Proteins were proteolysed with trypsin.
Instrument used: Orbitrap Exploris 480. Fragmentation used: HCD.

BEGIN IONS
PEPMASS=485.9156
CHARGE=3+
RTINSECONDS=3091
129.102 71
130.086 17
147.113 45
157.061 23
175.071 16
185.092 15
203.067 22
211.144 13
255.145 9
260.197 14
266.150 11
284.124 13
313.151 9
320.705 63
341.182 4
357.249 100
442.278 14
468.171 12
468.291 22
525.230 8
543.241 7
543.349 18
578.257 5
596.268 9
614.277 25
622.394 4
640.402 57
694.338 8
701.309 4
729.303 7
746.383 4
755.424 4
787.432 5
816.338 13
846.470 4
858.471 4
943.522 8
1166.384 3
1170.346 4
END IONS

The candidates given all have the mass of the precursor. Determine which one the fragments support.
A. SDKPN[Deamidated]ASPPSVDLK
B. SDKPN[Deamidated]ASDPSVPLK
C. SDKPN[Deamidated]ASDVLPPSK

It is B, SDKPN[Deamidated]ASDPSVPLK. b and y ions that find a matching peak: 7 for A, 12 for B and 9 for C.

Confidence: very strong
Peaks accounted for: y1-H2O 129.102; y1-NH3 130.086; y1 147.113; a2 175.071; int PS 185.092; b2 203.067; int PL 211.144; y2 260.197; int PN[Deamidated]A 284.124; b3-H2O 313.151; y6²⁺ 320.705; int DKP 341.182; y3 357.249; b5-H2O 525.230; b5 543.241; y5 543.349; b6-H2O 596.268; b6 614.277; y6-H2O 622.394; y6 640.402; b7 701.309; y7 755.424; b8 816.338